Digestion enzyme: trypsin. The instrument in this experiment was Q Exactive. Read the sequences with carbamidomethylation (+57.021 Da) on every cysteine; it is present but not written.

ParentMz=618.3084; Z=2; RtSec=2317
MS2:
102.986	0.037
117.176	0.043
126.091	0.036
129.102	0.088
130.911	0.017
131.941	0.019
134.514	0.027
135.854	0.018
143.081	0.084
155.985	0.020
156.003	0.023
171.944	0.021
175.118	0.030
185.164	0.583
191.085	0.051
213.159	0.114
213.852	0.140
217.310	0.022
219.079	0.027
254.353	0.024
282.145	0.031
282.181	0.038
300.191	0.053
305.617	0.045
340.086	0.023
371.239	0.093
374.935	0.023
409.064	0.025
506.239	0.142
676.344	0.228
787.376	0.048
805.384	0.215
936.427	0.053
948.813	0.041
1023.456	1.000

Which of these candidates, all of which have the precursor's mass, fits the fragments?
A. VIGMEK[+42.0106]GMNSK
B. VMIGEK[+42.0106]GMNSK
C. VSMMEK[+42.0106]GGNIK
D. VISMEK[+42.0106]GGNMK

D, i.e. VISMEK[+42.0106]GGNMK. Matching the b and y ions to the spectrum gives 2 for A, 0 for B, 0 for C and 7 for D.

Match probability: 99%
Ion assignments: 126.091 is imm K(ac)-NH3, 129.102 is y_1-H2O, 185.164 is a_2, 191.085 is int(SM-CO), 213.159 is b_2, 219.079 is int(SM), 282.181 is b_3-H2O, 300.191 is b_3, 506.239 is y_5, 676.344 is y_6, 787.376 is y_7-H2O, 805.384 is y_7, 936.427 is y_8, 1023.456 is y_9